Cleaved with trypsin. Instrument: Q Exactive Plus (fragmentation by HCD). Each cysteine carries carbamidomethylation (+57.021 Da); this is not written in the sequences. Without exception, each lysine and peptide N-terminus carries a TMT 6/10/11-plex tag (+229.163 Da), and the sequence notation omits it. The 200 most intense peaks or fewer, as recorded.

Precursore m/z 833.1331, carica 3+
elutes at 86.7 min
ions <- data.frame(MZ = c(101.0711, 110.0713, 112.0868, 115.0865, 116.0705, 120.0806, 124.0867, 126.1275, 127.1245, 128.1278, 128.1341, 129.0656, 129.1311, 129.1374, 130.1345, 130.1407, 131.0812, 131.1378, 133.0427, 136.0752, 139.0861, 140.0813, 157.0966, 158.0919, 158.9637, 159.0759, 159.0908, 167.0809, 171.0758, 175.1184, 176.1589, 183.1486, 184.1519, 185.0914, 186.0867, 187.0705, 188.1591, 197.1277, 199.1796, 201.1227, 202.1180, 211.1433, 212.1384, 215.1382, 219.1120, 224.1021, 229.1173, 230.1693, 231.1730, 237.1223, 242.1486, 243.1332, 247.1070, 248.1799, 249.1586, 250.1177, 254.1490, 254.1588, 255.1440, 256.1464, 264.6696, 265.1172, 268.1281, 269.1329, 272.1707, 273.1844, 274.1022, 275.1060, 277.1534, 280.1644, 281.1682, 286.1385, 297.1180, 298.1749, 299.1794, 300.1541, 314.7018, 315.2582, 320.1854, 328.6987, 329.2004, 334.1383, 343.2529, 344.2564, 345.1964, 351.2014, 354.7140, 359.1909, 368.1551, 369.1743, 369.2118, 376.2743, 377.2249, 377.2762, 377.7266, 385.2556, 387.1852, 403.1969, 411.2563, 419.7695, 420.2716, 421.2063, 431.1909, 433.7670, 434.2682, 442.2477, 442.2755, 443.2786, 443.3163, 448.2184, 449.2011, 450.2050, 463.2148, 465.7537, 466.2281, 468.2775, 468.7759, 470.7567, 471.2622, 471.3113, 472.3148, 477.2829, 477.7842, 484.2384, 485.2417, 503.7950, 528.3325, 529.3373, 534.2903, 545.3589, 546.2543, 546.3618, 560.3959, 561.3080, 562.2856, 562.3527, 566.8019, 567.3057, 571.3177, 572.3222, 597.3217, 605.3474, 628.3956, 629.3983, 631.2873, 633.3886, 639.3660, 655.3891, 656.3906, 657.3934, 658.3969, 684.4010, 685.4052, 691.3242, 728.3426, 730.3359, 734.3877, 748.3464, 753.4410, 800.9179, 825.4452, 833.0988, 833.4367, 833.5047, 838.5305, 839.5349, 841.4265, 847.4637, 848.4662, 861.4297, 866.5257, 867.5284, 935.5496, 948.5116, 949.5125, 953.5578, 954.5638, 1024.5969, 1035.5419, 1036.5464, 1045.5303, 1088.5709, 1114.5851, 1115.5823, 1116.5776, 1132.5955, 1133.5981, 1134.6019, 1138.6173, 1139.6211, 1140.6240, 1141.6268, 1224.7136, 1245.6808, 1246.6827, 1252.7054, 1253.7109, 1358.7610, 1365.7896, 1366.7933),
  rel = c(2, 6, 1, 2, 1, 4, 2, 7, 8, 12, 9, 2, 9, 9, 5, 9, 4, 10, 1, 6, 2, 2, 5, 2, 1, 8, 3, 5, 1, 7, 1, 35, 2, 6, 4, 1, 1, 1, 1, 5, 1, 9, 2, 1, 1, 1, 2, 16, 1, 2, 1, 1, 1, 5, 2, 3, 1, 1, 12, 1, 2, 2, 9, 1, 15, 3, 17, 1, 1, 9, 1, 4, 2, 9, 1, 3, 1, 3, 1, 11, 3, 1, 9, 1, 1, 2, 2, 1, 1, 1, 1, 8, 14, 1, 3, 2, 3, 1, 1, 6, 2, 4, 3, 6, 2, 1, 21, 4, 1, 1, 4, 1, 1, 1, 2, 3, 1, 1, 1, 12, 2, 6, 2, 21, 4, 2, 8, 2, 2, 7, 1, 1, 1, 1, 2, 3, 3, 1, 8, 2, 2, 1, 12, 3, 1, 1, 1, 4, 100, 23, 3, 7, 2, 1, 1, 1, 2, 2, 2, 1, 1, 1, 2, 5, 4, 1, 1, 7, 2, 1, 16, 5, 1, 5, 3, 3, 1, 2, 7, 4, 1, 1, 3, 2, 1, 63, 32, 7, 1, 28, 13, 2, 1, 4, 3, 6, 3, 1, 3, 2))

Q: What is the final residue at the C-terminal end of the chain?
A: Arginine, R.

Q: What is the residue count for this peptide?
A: Length: 21 residues.

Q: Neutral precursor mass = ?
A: That works out to 2496.377 Da: (m/z − 1.00728) × 3.

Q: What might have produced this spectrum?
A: LQGQPISADLLPSTYIEGLPR
Reliability: near certain

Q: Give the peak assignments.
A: 101.0711 imm. Q, 112.0868 imm. R-NH3, 126.1275 reporter, 127.1245 reporter, 128.1278 reporter, 128.1341 reporter, 129.1311 reporter, 129.1374 reporter, 130.1345 reporter, 130.1407 reporter, 131.0812 internal SA-CO, 131.1378 reporter, 136.0752 imm. Y, 157.0966 internal PS-CO, 158.0919 y1-NH3, 159.0759 internal SA, 167.0809 internal PS-H2O, 175.1184 y1, 183.1486 internal PI-CO, 184.1519 internal PI-CO M+1, 185.0914 internal PS, 186.0867 internal QG, 187.0705 internal AD, 201.1227 internal IS, 211.1433 internal PI, 215.1382 internal IE-CO, 229.1173 internal DL, 230.1693 whole tag, 231.1730 whole tag M+1, 237.1223 internal TY-CO, 243.1332 internal IE, 247.1070 internal TY-H2O, 249.1586 internal YI-CO, 254.1588 y2-H2O, 255.1440 y2-NH3, 256.1464 y2-NH3 M+1, 265.1172 internal TY, 268.1281 internal PST-H2O, 269.1329 internal PST-H2O M+1, 272.1707 y2, 274.1022 internal SAD, 275.1060 internal SAD M+1, 277.1534 internal YI, 280.1644 internal PIS-H2O, 281.1682 internal PIS-H2O M+1, 286.1385 internal PST, 298.1749 internal PIS, 299.1794 internal PIS M+1, 300.1541 internal ADL, 315.2582 a1, 343.2529 b1, 344.2564 b1 M+1, 369.2118 internal PISA, 385.2556 y3, 387.1852 internal ISAD, 411.2563 internal LLPS, 442.2755 y4, 443.2786 y4 M+1, 443.3163 a2, 449.2011 internal PSTY, 450.2050 internal PSTY M+1, 463.2148 internal YIEG, 465.7537 y8-H2O^2, 471.3113 b2, 472.3148 b2 M+1, 484.2384 internal PISAD, 485.2417 internal PISAD M+1, 528.3325 b3, 529.3373 b3 M+1, 562.2856 internal PSTYI, 566.8019 y10^2, 567.3057 y10^2 M+1, 571.3177 y5, 572.3222 y5 M+1, 597.3217 internal PISADL, 628.3956 a4, 629.3983 a4 M+1, 639.3660 b4-NH3, 656.3906 b4, 657.3934 b4 M+1, 658.3969 b4 M+2, 684.4010 y6, 685.4052 y6 M+1, 691.3242 internal PSTYIE, 753.4410 b5, 838.5305 a6, 839.5349 a6 M+1, 847.4637 y7, 848.4662 y7 M+1, 866.5257 b6, 867.5284 b6 M+1, 935.5496 b7-H2O, 948.5116 y8, 949.5125 y8 M+1, 953.5578 b7, 954.5638 b7 M+1, 1024.5969 b8, 1035.5419 y9, 1036.5464 y9 M+1, 1114.5851 y10-H2O, 1115.5823 y10-H2O M+1, 1116.5776 y10-H2O M+2, 1132.5955 y10, 1133.5981 y10 M+1, 1134.6019 y10 M+2, 1139.6211 b9, 1140.6240 b9 M+1, 1141.6268 b9 M+2, 1224.7136 a10, 1245.6808 y11, 1246.6827 y11 M+1, 1252.7054 b10, 1253.7109 b10 M+1, 1358.7610 y12, 1365.7896 b11, 1366.7933 b11 M+1

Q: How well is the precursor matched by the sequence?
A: Referenced to the computed m/z of 833.1336, the error is -0.6 ppm.

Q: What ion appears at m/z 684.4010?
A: m/z 684.4010 represents y6, namely the last 6 residues (IEGLPR), charge 1+.

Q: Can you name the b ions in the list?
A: b1, b2, b3, b4, b5, b6, b7, b8, b9, b10 and b11.

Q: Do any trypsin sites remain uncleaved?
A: No, none.